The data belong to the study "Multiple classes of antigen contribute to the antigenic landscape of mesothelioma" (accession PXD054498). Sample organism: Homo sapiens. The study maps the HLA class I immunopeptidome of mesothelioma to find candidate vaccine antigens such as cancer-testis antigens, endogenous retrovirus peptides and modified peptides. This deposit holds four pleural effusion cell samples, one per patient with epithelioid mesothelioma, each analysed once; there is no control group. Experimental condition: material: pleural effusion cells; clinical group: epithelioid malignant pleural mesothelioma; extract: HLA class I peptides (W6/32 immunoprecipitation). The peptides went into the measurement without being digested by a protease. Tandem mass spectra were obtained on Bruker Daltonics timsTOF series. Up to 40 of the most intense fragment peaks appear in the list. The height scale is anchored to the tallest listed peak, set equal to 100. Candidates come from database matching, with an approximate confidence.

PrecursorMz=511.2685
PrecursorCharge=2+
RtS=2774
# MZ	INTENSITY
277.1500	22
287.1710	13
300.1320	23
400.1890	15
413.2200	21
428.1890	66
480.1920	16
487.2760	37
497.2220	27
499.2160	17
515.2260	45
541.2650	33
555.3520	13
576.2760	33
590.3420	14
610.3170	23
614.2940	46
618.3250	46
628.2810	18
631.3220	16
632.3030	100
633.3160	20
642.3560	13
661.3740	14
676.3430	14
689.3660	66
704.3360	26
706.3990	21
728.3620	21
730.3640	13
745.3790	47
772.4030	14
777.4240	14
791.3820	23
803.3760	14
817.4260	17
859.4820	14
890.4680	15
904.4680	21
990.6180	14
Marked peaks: 632.30 = y6, 745.38 = y7, 277.15 = b2, 487.28 = b4, 618.33 = b5, 689.37 = b6, 817.43 = b7, 904.47 = b8, 614.29 = y6-H2O, 728.36 = y7-NH3, 890.47 = y8-H2O, 661.37 = a6, 300.13 = PMA internal, 413.22 = LPMA internal, 428.19 = PMAQ internal, 515.23 = PMAQS internal, 633.32 = y6 isotope
Proposed sequence: LYLPMAQSV (confidence 0.99)
Modified residues: none; Matched intensity: 60%; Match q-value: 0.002; From protein: DAZ-associated protein 2 (DAZAP2, Q15038); Location: 70-78; Organism: Homo sapiens; Precursor neutral mass: 1020.522 Da; Order not shown by the fragments: L1-Y2